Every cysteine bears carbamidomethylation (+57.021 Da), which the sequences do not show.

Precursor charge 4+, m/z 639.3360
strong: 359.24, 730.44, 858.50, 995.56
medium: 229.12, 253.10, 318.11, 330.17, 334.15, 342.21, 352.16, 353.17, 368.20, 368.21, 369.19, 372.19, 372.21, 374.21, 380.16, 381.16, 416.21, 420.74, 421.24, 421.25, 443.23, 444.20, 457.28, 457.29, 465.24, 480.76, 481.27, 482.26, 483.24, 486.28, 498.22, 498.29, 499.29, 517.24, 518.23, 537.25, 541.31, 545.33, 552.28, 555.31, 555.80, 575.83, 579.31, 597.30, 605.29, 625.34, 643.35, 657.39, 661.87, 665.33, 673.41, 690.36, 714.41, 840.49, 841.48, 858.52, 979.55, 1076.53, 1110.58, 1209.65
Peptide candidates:
  MEGKASLGETIDIVDHQGKWLAR | confident
Formula: C111H180N32O35S; Precursor mass error: +5.4 ppm; Matched intensity: 45%; Bonds covered: 11 of 22; Precursor neutral mass: 2553.315 Da; Order taken from the database: M1-G3, K4-A5, S6-D12, L21-R23
Peak annotations:
- b3, 318.11
- internal TID, 330.17
- y3-17, 342.21
- internal VDH, 352.16
- y3, 359.24
- internal DHQ, 381.16
- y7-17^2, 421.24
- internal IVDH, 465.24
- b5, 517.24
- y4, 545.33
- y9^2, 555.80
- y11^2, 661.87
- y5, 673.41
- y6, 730.44
- y7-17, 841.48
- y7, 858.50
- y8, 995.56
- y9, 1110.58
- y10, 1209.65

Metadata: Enzyme: trypsin.